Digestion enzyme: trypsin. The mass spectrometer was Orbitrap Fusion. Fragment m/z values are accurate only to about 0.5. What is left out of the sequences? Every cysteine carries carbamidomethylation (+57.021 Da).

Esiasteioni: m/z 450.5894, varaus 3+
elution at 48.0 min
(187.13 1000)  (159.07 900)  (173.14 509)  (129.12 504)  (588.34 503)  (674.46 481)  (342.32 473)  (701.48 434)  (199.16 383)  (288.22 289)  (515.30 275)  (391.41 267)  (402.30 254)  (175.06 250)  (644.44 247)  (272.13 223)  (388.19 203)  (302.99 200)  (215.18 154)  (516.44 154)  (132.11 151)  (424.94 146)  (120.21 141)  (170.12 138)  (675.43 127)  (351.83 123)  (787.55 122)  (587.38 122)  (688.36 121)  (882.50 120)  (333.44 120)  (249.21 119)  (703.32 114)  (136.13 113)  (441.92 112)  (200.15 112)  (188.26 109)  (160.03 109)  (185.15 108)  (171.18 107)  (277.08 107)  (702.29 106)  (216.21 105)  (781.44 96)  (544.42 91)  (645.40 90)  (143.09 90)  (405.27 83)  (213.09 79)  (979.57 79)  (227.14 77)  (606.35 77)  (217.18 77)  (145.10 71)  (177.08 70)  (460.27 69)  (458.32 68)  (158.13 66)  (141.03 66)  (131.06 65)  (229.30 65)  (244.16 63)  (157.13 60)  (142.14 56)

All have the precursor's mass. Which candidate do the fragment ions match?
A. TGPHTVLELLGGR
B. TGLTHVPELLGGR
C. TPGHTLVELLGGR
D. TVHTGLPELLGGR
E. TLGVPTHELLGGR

E, peptide TLGVPTHELLGGR. b and y ions with a match: 7 for A, 8 for B, 7 for C, 6 for D and 13 for E.

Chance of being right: 99%
Peak identities: 145.10 [y3(2+)] | 157.13 [y1-H2O] | 158.13 [y1-NH3] | 175.06 [y1] | 187.13 [a2] | 215.18 [b2] | 244.16 [a3] | 272.13 [b3] | 391.41 [y7(2+)] | 402.30 [y4] | 441.92 [y8(2+)] | 515.30 [y5] | 588.34 [b12(2+)] | 644.44 [y6] | 645.40 [y6+i] | 688.36 [b7-H2O] | 781.44 [y7] | 882.50 [y8] | 979.57 [y9]